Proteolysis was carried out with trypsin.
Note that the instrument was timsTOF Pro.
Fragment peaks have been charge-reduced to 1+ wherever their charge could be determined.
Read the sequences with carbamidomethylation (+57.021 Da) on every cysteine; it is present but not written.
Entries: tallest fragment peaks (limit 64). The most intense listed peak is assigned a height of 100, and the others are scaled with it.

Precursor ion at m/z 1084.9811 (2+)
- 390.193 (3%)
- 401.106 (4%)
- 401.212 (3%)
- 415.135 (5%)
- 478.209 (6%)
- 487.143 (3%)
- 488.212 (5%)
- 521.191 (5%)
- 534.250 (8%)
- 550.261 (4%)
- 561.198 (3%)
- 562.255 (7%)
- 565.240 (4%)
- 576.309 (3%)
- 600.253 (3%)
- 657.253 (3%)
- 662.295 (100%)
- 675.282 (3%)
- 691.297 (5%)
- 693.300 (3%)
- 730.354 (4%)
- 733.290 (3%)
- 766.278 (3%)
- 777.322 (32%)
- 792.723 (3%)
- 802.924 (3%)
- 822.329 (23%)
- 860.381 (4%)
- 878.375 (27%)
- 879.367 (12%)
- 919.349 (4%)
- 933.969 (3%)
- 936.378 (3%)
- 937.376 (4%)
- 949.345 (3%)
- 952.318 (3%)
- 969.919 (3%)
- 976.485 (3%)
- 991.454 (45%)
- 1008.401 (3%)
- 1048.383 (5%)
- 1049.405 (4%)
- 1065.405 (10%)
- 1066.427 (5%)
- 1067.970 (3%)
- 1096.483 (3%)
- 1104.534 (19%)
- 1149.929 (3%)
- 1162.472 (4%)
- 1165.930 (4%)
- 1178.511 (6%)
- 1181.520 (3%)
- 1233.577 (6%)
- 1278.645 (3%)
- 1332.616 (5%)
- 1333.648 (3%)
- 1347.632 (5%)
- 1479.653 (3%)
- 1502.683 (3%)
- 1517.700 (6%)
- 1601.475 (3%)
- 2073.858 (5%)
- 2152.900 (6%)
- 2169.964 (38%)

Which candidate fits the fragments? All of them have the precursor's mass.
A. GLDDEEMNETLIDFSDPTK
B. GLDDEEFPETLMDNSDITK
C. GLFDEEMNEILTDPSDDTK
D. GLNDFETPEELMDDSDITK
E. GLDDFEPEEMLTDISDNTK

C, that is, GLFDEEMNEILTDPSDDTK.

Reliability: secure, 99%
Ions assigned:
662.295  y6
991.454  y9
777.322  y7
878.375  y8
822.329  b7
1104.534  y10
1065.405  b9
534.250  a5
562.255  b5
1178.511  b10
478.209  y4
1233.577  y11
691.297  b6
488.212  internal MNEI
1347.632  y12
1048.383  b9-NH3
860.381  y15-NH3++
565.240  y5
919.349  b8-NH3
936.378  b8